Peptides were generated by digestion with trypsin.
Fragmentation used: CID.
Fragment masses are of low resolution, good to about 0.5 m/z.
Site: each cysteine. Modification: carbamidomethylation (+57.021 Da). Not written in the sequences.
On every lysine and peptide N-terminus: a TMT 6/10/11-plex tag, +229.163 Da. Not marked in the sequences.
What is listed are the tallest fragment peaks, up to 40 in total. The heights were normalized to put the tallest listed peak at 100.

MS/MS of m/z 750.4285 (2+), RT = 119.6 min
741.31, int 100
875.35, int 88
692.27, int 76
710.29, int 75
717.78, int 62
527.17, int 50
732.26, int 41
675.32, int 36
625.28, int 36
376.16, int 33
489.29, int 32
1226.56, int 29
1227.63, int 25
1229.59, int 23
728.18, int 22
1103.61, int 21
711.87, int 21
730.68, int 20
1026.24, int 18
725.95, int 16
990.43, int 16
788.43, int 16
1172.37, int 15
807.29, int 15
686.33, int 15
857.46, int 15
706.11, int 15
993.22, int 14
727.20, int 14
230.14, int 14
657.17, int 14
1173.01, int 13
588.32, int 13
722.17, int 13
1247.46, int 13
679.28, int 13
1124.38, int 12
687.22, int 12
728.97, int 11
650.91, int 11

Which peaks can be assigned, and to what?
376.16	y1+
489.29	y2+
527.17	b3-H3PO4+
588.32	y3+
625.28	b3+
675.32	y4+
727.20	b5-H3PO4+
741.31	parent-H2O++
788.43	y5+
807.29	b5-H2O+
857.46	y6-H2O+
875.35	y6+
990.43	y7+
1103.61	y8+
1124.38	b8+

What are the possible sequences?
S(+79.97)IDSLSVLK [firm]

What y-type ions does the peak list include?
y1, y2, y3, y4, y5, y6, y7 and y8.

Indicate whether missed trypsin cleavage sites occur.
None were missed.